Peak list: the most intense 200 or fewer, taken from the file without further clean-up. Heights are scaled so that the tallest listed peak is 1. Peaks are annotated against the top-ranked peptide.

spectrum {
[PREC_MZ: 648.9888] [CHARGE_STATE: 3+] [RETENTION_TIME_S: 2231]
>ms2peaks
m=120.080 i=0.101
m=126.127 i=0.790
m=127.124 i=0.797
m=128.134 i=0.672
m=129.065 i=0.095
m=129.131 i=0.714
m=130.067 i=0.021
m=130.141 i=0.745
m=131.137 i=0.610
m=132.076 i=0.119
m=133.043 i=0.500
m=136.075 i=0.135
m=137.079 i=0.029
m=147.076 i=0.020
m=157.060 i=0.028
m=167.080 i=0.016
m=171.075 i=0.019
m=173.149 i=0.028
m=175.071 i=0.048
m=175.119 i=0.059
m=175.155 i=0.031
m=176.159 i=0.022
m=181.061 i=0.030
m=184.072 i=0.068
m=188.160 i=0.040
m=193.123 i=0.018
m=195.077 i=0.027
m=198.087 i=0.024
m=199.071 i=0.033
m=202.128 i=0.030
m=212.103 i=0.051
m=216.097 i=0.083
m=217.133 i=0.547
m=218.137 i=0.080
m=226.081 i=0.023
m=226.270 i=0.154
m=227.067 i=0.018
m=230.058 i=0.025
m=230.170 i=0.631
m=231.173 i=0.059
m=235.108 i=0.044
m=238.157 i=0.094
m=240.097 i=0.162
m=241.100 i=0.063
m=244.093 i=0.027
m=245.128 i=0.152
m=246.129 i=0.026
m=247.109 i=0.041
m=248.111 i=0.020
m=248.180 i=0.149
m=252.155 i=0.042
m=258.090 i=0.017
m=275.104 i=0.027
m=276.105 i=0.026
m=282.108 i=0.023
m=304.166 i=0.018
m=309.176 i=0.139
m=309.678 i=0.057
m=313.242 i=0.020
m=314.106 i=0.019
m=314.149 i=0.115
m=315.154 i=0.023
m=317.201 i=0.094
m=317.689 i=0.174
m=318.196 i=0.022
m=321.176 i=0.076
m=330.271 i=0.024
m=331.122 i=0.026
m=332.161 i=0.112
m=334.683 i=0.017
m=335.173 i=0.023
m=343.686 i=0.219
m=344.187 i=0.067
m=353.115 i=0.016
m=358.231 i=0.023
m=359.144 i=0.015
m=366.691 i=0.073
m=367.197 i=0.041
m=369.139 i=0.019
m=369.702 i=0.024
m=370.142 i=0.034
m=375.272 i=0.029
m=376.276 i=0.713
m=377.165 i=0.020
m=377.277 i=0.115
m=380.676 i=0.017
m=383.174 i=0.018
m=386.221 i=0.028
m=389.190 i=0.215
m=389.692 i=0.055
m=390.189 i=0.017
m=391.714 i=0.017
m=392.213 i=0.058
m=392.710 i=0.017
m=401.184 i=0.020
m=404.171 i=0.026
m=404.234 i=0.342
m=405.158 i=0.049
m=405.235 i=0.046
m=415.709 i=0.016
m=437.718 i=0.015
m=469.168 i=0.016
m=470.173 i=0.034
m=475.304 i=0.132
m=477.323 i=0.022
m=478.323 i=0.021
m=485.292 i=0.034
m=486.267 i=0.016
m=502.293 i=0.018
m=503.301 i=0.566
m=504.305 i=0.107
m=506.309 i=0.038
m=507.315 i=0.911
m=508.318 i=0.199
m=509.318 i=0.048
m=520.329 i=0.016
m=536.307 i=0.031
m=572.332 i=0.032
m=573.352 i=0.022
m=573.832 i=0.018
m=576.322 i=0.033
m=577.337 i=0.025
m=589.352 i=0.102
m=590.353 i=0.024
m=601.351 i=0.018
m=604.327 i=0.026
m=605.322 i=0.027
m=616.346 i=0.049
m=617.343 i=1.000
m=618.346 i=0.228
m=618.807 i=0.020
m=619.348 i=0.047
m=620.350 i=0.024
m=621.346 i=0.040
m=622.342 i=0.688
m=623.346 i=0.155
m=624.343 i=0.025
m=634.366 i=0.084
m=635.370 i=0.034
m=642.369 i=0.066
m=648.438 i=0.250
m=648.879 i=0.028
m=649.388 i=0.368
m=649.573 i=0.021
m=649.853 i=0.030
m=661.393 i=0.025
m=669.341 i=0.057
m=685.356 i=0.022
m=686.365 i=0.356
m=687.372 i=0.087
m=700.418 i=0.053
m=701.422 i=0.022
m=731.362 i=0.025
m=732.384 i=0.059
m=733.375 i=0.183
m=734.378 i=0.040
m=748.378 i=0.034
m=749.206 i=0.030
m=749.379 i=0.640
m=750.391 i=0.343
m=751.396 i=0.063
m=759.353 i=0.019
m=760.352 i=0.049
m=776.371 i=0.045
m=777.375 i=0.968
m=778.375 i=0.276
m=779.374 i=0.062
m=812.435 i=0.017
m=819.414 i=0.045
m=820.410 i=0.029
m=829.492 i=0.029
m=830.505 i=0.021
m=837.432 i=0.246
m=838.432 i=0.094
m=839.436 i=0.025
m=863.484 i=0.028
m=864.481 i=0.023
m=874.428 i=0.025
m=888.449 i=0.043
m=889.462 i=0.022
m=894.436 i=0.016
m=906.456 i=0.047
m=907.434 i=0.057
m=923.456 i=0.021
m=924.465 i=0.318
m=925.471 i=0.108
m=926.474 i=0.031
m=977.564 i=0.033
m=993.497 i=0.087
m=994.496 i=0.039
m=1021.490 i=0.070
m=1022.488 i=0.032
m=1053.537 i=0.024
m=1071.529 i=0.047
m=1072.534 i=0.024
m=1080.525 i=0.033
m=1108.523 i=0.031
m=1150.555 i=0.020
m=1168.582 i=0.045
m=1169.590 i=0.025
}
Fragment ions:
- 376.276: y1 +K[TMT6plex]
- 507.315: y2 +M
- 622.342: y3 +D
- 837.432: y5 +SQ
- 924.465: y6 +S
- 1071.529: y7 +F
- 1168.582: y8 +P
- 317.201: b1 +[TMT6plex]-S
- 404.234: b2 +S
- 503.301: b3 +V
- 617.343: b4 +N
- 777.375: b5 +C[Carbamidomethyl]
- 874.428: b6 +P
- 1021.490: b7 +F
- 1108.523: b8 +S
- 604.327: y3-H2O
- 732.384: y4-H2O
- 733.375: y4-NH3
- 819.414: y5-H2O
- 906.456: y6-H2O
- 907.434: y6-NH3
- 386.221: b2-H2O
- 485.292: b3-H2O
- 760.352: b5-NH3
- 475.304: a3
- 589.352: a4
- 749.379: a5
- 993.497: a7
- 1080.525: a8
- 147.076: int SS-CO
- 157.060: int SS-H2O
- 175.071: int SS
- 198.087: int SQ-H2O
- 216.097: int SQ
- 217.133: int PF-CO
- 235.108: int FS
- 244.093: int QD
- 245.128: int PF
- 258.090: int C[Carbamidomethyl]P
- 314.149: int PFS-H2O
- 331.122: int SQD
- 332.161: int PFS
- 405.158: int C[Carbamidomethyl]PF
- 120.080: imm(F)
- 133.043: imm(C(cam))
- 230.170: whole tag
- 126.127: reporter ion
- 127.124: reporter ion
- 128.134: reporter ion
- 129.131: reporter ion
- 130.141: reporter ion
- 131.137: reporter ion
- 218.137: int PF-CO iso1
- 231.173: whole tag iso1
- 246.129: int PF iso1
- 315.154: int PFS-H2O iso1
- 377.277: y1 iso1
- 405.235: b2 iso1
- 504.305: b3 iso1
- 508.318: y2 iso1
- 509.318: y2 iso2
- 590.353: a4 iso1
- 618.346: b4 iso1
- 619.348: b4 iso2
- 620.350: b4 iso3
- 623.346: y3 iso1
- 734.378: y4-NH3 iso1
- 778.375: b5 iso1
- 779.374: b5 iso2
- 820.410: y5-H2O iso1
- 838.432: y5 iso1
- 839.436: y5 iso2
- 925.471: y6 iso1
- 926.474: y6 iso2
- 994.496: a7 iso1
- 1022.488: b7 iso1
- 1072.534: y7 iso1
- 1169.590: y8 iso1
Sequences that fit:
#1 [TMT6plex]-SSVNC[Carbamidomethyl]PFSSQDMK[TMT6plex] [confident]
Modifications: a TMT 6/10/11-plex tag on the N-terminus, carbamidomethylation on C5 and a TMT 6/10/11-plex tag on K13
Chemical formula: C76[13C]8H135N19[15N]2O27S2
Explained intensity: 72%
Bond coverage: 11 of 12
Protein: ATP-dependent RNA helicase A (DHX9, Q08211)
Protein's organism: Homo sapiens
Neutral mass: 1943.945 Da
Residues whose order the peaks leave open: S9-Q10

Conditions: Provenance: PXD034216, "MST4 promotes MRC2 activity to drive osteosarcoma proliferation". Organism(s): Homo sapiens. The sample: strain: SaOS-2; material: osteosarcoma cells; tmt mix: MST4 overexpression and empty vector control, three replicates each. Proteolysis: trypsin. These are HCD spectra acquired on Orbitrap Fusion.